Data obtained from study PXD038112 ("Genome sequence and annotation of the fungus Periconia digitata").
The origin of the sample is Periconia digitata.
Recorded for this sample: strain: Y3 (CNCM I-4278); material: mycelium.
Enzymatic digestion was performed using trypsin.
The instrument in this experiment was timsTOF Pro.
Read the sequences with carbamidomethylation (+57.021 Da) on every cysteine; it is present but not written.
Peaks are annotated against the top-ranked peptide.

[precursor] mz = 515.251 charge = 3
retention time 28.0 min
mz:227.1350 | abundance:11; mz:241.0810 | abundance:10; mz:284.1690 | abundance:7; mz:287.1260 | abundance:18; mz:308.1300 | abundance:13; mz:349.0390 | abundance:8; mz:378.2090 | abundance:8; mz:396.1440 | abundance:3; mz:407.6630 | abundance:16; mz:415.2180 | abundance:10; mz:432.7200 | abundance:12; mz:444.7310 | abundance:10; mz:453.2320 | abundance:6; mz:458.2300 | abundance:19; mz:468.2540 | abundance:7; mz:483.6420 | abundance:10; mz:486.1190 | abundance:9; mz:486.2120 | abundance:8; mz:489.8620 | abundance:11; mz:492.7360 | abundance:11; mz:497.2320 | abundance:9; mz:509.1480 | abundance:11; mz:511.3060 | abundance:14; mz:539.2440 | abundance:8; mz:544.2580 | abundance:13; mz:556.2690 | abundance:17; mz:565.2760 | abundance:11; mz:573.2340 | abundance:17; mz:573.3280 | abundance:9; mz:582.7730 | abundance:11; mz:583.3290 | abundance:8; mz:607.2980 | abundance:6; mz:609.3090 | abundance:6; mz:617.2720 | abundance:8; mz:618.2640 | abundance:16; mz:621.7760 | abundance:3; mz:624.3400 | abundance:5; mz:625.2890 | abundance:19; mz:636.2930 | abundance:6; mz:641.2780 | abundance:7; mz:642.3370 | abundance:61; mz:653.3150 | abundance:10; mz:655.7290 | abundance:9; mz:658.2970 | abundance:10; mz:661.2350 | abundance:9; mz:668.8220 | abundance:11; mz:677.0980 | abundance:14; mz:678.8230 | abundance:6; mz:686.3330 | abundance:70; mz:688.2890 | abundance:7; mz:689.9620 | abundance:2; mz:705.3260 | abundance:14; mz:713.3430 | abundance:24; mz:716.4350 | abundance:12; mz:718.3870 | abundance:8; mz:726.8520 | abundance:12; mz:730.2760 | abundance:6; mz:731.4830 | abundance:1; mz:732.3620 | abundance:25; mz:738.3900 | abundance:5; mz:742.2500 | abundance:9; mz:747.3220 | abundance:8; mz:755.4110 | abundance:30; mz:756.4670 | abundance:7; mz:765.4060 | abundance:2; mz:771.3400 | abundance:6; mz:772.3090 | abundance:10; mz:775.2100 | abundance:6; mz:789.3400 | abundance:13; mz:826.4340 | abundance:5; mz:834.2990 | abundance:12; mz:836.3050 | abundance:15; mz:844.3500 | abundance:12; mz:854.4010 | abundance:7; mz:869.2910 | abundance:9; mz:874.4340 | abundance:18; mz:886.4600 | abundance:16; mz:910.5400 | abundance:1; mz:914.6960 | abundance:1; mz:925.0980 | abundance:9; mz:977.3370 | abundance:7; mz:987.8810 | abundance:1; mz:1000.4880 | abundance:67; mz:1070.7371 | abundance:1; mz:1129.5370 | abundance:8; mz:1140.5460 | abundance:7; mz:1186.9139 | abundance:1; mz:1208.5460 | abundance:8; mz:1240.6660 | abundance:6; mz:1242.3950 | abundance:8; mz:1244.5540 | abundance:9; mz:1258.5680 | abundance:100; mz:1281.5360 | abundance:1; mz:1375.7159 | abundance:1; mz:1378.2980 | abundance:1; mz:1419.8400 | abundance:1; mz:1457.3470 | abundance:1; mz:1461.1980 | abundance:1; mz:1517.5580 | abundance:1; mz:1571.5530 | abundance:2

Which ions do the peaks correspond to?
- 284.1690: y2
- 378.2090: y6++
- 415.2180: b4
- 486.2120: internal LEEN
- 511.3060: y4
- 544.2580: b5
- 556.2690: y9-H2O++
- 565.2760: y9++
- 641.2780: b6-NH3
- 642.3370: y5
- 658.2970: b6
- 686.3330: y11++
- 713.3430: y12-NH3++
- 738.3900: y6-NH3
- 755.4110: y6
- 771.3400: b7-H2O
- 772.3090: b7-NH3
- 789.3400: b7
- 886.4600: y7
- 1000.4880: y8
- 1129.5370: y9
- 1258.5680: y10

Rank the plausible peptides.
TALEENMLMNLHK
Assignment confidence: 0.99
Competing matches: none

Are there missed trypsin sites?
No.

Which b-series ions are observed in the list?
b4, b5, b6 and b7.

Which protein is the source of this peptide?
MPN domain-containing protein (PDIGIT_LOCUS7997, A0A9W4XKG4), residues 213 to 225.

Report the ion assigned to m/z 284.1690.
Ion: y2. m/z: 284.1690. Corresponds to the last 2 residues (HK), charge 1+.